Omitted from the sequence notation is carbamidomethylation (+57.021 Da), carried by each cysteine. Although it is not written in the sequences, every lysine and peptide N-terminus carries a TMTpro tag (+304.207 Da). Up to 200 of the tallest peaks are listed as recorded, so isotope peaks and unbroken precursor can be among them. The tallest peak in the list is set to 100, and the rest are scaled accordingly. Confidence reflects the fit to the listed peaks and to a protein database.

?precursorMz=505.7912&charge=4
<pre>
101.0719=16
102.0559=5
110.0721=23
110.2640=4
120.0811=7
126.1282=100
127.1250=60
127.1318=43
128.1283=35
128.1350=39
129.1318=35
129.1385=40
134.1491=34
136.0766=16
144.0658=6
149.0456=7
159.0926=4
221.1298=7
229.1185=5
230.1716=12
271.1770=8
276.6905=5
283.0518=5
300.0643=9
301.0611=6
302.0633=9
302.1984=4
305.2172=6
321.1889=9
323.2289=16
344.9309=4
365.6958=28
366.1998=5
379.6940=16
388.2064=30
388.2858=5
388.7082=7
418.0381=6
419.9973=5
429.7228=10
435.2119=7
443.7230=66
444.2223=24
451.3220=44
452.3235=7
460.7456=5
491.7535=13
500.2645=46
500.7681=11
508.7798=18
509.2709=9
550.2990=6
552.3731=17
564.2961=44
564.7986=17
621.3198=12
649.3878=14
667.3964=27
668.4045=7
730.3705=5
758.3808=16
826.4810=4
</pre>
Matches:
* DSNHQLQLLDTK	firm
Precursor error: +5.5 ppm
Backbone bonds with an ion: 8 of 11
Protein: Protein FAM81A (Fam81a, Q3UXZ6)
Location: 203-214
Organism: Mus musculus
Ion assignments:
451.3220,y1
552.3731,y2
276.6905,y2++
667.3964,y3
621.3198,b3
758.3808,b4
379.6940,b4++
443.7230,b5++
500.2645,b6++
564.2961,b7++
649.3878,y3-H2O
435.2119,b5-NH3++
491.7535,b6-NH3++
229.1185,int. LD
101.0719,imm Q
110.0721,imm H
305.2172,tag ion
126.1282,tag reporter
127.1250,tag reporter
127.1318,tag reporter
128.1283,tag reporter
128.1350,tag reporter
129.1318,tag reporter
129.1385,tag reporter
134.1491,tag reporter
444.2223,b5++ isotope
452.3235,y1 isotope
500.7681,b6++ isotope
564.7986,b7++ isotope
668.4045,y3 isotope

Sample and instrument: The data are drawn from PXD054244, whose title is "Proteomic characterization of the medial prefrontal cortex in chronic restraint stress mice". Sample source (organism): Mus musculus. Sample conditions: material: medial prefrontal cortex. Protein digestion was performed with trypsin. The instrument used was Orbitrap Fusion Lumos.